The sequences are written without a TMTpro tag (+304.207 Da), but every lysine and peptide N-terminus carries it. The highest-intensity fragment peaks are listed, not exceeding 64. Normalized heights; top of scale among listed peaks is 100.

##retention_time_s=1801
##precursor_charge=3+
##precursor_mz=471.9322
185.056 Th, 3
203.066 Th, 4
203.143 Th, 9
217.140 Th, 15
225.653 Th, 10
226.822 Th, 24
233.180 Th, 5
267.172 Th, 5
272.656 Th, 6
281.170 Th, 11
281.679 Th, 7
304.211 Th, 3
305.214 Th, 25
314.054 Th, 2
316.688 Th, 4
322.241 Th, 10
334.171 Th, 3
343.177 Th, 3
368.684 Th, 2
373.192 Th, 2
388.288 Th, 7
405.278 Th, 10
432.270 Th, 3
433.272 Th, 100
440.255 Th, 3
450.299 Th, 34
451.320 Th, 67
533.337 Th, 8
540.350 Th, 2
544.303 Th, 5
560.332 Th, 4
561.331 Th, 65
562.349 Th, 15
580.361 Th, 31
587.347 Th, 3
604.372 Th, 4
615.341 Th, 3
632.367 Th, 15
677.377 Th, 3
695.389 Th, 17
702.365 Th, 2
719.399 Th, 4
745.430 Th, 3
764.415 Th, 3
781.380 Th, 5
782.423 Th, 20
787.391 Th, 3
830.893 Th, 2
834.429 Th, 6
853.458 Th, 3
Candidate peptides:
  QQASDEK | 0.99
PTMs: only the fixed ones
Formula: C47[13C]14H102N12[15N]4O21
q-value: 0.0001
Matched peaks: {"185.056": "int(SD-H2O)", "203.066": "int(SD)", "281.679": "y2-H2O++", "305.214": "intact tag", "405.278": "a1", "433.272": "b1", "451.320": "y1", "533.337": "a2", "544.303": "b2-NH3", "561.331": "b2", "562.349": "y2-H2O", "580.361": "y2", "604.372": "a3", "615.341": "b3-NH3", "632.367": "b3", "677.377": "y3-H2O", "695.389": "y3", "719.399": "b4", "764.415": "y4-H2O", "782.423": "y4", "834.429": "b5", "853.458": "y5"}

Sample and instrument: The peptides result from digestion with trypsin. The spectra were recorded on Orbitrap Fusion Lumos.